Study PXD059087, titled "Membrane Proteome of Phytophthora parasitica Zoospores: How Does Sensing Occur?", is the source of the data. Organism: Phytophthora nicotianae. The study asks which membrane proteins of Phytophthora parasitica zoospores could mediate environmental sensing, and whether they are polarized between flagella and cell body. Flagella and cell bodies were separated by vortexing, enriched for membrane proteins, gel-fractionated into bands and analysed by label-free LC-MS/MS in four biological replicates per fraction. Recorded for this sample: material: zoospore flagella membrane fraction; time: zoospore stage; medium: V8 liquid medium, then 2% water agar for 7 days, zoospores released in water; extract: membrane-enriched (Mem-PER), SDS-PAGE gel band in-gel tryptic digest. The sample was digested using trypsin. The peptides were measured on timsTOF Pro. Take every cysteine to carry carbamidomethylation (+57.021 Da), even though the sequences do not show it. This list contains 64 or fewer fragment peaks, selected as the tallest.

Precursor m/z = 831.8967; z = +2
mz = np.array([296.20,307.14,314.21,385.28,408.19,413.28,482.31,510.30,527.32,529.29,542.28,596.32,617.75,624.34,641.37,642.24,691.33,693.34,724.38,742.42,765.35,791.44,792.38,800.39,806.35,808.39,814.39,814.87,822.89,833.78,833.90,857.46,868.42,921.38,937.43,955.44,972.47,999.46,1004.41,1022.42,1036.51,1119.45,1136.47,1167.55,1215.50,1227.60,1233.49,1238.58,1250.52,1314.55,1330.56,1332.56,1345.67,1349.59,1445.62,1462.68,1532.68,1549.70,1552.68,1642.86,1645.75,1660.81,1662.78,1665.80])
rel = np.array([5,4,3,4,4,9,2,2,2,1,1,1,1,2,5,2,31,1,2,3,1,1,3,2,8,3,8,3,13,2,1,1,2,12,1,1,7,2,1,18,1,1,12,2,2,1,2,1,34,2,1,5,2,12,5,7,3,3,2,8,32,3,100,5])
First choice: LSIVNNTDDPWTCK
Assignment confidence: 99%
Lower-ranked matches: none in contention
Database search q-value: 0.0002 | Neutral mass: 1661.779 Da | Peptide ends: one end was not made by the enzyme | Order taken from the database: P10-W11, C13-K14
Peaks accounted for: 307.14: y2, 314.21: b3, 385.28: a4, 408.19: y3, 413.28: b4, 510.30: b5-17, 527.32: b5, 624.34: b6-17, 641.37: b6, 691.33: y5, 742.42: b7, 806.35: y6, 822.89: parent-18(2+), 921.38: y7, 955.44: b9-17, 972.47: b9, 1004.41: y8-18, 1022.42: y8, 1119.45: y9-17, 1136.47: y9, 1233.49: y10-17, 1238.58: b11-17, 1250.52: y10, 1332.56: y11-17, 1349.59: y11, 1445.62: y12-17, 1462.68: y12, 1532.68: y13-17, 1549.70: y13, 1662.78: parent